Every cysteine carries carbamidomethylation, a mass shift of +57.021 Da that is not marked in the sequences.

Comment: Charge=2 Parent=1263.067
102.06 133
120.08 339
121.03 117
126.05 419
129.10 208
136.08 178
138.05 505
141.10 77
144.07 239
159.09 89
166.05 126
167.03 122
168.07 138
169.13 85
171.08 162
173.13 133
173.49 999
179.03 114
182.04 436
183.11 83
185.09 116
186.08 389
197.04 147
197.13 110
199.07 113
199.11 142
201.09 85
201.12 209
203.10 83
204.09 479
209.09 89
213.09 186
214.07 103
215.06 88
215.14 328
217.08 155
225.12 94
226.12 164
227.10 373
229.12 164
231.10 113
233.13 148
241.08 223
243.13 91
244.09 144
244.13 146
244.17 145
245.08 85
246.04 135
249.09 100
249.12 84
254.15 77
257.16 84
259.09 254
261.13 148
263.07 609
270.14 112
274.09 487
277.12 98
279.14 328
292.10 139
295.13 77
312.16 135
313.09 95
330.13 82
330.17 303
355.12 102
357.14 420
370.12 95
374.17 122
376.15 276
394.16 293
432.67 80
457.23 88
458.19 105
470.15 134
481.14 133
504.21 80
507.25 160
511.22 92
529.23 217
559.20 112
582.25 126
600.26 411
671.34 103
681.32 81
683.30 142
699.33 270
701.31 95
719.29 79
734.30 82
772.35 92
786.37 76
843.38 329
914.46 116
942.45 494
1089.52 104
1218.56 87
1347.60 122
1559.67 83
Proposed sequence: DKPSGDTAAVFEEGGDVDDLLDM[+15.9949]I
Confidence: 0.99
Elemental formula: C106H165N25O44S
Calculated mass: 2524.1163 Da
Explained intensity: 34%
Bonds covered: 12 of 23
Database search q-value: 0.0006
Source protein: X-ray repair cross-complementing protein 5 (XRCC5, P13010)
Residues: 709-732
Neutral mass: 2524.119 Da
Order not shown by the fragments: D1-K2, P3-D6, G14-L20, M23-I24
Fragment assignments:
* 102.06 = immonium E
* 120.08 = immonium F
* 215.14 = y2-CH4SO
* 226.12 = b2-H2O
* 227.10 = b2-NH3
* 244.09 = int(EGG)
* 244.13 = b2
* 261.13 = y2-H2O
* 279.14 = y2
* 330.13 = int(DVD)
* 330.17 = y3-CH4SO
* 357.14 = int(PSGD)
* 376.15 = y3-H2O
* 394.16 = y3
* 457.23 = int(DDLL)
* 458.19 = int(PSGDT)
* 507.25 = y4
* 529.23 = int(PSGDTA)
* 582.25 = b6-H2O
* 600.26 = b6
* 683.30 = b7-H2O
* 701.31 = b7
* 772.35 = b8
* 843.38 = b9
* 914.46 = a10
* 942.45 = b10
* 1089.52 = b11
* 1218.56 = b12
* 1347.60 = b13

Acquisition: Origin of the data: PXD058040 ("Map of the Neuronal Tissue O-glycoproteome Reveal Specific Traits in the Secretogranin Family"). The sample was sourced from Homo sapiens. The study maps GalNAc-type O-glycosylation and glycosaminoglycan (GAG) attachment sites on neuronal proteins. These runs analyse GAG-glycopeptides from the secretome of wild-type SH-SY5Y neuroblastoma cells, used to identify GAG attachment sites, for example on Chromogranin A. The proteins underwent trypsin digestion. Recorded with HCD fragmentation (instrument: Orbitrap Fusion).